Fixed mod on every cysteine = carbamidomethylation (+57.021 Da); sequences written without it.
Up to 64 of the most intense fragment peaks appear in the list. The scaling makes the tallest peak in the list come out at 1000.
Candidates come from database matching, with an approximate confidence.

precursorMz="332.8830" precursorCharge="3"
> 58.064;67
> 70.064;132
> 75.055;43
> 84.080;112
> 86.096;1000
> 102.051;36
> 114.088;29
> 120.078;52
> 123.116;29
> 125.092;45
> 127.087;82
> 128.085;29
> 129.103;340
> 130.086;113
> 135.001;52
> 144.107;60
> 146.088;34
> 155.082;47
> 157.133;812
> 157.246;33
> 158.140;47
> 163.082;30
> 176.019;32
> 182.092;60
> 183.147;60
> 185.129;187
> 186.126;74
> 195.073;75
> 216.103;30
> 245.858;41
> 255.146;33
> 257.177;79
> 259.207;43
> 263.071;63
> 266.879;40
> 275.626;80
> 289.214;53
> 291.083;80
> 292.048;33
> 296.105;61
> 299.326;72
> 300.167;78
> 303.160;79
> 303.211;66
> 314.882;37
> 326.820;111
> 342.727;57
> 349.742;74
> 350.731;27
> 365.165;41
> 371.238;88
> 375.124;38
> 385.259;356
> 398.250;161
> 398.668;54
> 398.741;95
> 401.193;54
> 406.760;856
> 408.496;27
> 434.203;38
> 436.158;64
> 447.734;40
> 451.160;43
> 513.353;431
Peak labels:
303.211 → y2 +KR
513.353 → y4 +PL
257.177 → y4²⁺
342.727 → y5²⁺ +K[+43.0058]
371.238 → y6²⁺ +G
406.760 → y7²⁺ +A
185.129 → b2 +AI
398.250 → y7-NH3²⁺
157.133 → a2
300.167 → AGK[+43.0058] internal
70.064 → immonium P
84.080 → immonium K-NH3
86.096 → immonium L/I
What it could be:
  AIAGK[+43.0058]PLKR - 0.90
PTMs: carbamylation on K5
Explained intensity: 55%
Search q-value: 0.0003
Protein: NAD(P)/FAD-dependent oxidoreductase (ndh, I3R533)

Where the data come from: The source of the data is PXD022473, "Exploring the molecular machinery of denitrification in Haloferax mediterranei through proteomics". The sample material stems from Haloferax mediterranei ATCC 33500. Sample details: strain: R-4 (ATCC 33500); material: membrane fraction (detergent micelles); genotype: wild type; treatment: anaerobic with 50 mM nitrate (denitrifying); time: 6 days anaerobic incubation; medium: 20% salt water with 0.5% yeast extract; extract: Triton X-100 solubilised membrane proteins; method: reversed-phase peptide LC, positive ESI QTOF, Auto MS/MS. The protease used was trypsin. Note that fragmentation was by CID.